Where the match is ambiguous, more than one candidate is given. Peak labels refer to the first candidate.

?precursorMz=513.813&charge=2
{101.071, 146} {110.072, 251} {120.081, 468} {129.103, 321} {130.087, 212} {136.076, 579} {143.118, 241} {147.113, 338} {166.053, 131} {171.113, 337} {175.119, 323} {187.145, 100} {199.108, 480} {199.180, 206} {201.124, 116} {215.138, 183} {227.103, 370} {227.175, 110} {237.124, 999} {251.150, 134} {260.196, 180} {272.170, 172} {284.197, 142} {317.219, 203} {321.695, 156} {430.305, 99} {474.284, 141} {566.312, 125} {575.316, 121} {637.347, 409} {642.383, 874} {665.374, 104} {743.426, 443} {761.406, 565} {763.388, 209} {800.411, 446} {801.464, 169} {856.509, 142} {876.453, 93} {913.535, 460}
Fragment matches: 147.11: y1 | 260.20: y2 | 317.22: y3 | 642.38: y6 | 321.70: y6 2+ | 743.43: y7 | 856.51: y8 | 913.54: y9 | 171.11: b2 | 284.20: b3 | 129.10: y1-H2O | 130.09: y1-NH3 | 143.12: a2
Candidates, best first:
  LGLTPLDGLK	firm
PTMs: none
Molecular formula: C47H83N11O14
Calculated mass: 1025.6121 Da
Explained intensity: 36%
Cleavages seen: 7 of 9
Measured neutral mass: 1025.611 Da
Residues whose order the peaks leave open: P5-D7

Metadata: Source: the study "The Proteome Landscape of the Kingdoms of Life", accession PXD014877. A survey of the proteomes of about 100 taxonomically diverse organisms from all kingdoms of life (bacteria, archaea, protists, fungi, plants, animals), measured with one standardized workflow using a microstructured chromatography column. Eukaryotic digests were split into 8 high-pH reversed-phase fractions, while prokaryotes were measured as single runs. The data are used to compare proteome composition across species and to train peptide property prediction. The sample: organism: Gallus gallus; fraction: high-pH fraction 7. Proteins were subjected to digestion with trypsin. MS instrument: Q Exactive | fragmentation: HCD.